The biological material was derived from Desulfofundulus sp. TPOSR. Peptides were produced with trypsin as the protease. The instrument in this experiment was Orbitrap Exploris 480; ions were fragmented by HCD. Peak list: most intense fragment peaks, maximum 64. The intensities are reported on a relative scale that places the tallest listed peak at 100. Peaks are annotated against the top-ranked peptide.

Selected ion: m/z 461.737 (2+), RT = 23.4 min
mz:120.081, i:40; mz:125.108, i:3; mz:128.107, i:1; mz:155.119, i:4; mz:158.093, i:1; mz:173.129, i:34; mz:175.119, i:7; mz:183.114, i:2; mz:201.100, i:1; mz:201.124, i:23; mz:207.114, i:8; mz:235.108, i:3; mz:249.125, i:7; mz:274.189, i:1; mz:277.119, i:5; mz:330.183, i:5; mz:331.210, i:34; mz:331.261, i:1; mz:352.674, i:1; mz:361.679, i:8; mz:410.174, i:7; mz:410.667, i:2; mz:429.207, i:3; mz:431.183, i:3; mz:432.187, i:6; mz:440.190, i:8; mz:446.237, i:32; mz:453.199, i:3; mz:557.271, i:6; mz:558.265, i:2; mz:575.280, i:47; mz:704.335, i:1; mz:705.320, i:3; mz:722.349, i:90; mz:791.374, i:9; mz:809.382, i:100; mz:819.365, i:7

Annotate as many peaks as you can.
- 175.12: y1
- 274.19: y2
- 331.21: y3
- 446.24: y4
- 575.28: y5
- 722.35: y6
- 361.68: y6²⁺
- 809.38: y7
- 201.12: b2
- 158.09: y1-NH3
- 429.21: y4-NH3
- 557.27: y5-H2O
- 704.34: y6-H2O
- 705.32: y6-NH3
- 352.67: y6-H2O²⁺
- 791.37: y7-H2O
- 183.11: b2-H2O
- 330.18: b3-H2O
- 173.13: a2
- 207.11: internal SF-CO
- 235.11: internal SF
- 249.13: internal FE-CO
- 277.12: internal FE
- 120.08: imm F

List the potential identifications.
LSFEDGVR
Assignment confidence: very high
Not ruled out: none in contention

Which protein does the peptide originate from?
Aminodeoxyfutalosine synthase (mqnE, A0A1M6J679, Desulfofundulus thermosubterraneus), residues 23 to 30.

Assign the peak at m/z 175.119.
The signal at m/z 175.119 is annotated y1: the last residue (R), charge 1+.

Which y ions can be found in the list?
y1, y2, y3, y4, y5, y6 and y7.

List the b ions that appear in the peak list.
b2.